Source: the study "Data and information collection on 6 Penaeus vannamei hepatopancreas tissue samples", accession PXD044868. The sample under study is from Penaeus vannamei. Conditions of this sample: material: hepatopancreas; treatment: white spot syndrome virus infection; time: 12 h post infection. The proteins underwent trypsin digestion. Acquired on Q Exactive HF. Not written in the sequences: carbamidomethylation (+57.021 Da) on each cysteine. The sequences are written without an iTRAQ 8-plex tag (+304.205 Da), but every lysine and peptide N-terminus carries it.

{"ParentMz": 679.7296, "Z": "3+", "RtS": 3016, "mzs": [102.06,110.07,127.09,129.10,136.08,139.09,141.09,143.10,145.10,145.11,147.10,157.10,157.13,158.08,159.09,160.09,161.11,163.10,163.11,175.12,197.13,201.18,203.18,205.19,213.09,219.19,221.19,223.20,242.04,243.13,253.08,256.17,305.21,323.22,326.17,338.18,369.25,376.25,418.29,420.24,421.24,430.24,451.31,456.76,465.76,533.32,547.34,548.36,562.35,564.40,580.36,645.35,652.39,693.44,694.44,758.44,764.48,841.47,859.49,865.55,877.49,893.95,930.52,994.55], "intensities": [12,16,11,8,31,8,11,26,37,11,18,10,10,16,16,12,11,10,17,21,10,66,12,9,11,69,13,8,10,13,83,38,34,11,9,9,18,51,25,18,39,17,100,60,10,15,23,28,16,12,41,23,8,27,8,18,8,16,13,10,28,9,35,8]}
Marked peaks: 102.06 [imm(E)]; 376.25 [b_1]; 451.31 [y_1]; 562.35 [y_2-H2O]; 580.36 [y_2]; 645.35 [b_4]; 693.44 [y_3]; 758.44 [b_5]; 764.48 [y_4]; 841.47 [b_6-H2O]; 859.49 [b_6]; 865.55 [y_5]; 930.52 [b_7]
Plausible peptides:
1) APN[Deamidated]GITAIETAIEK, fairly high
Mods: deamidation on N3
Chemical formula: C76[13C]14H153N21[15N]2O29
Precursor error: +2.7 ppm
Matched intensity: 27%
From protein: Glutamine synthetase (C7M84_003499, A0A423TMW1)
Protein's organism: Penaeus vannamei
Order taken from the database: P2-G4, I8-E9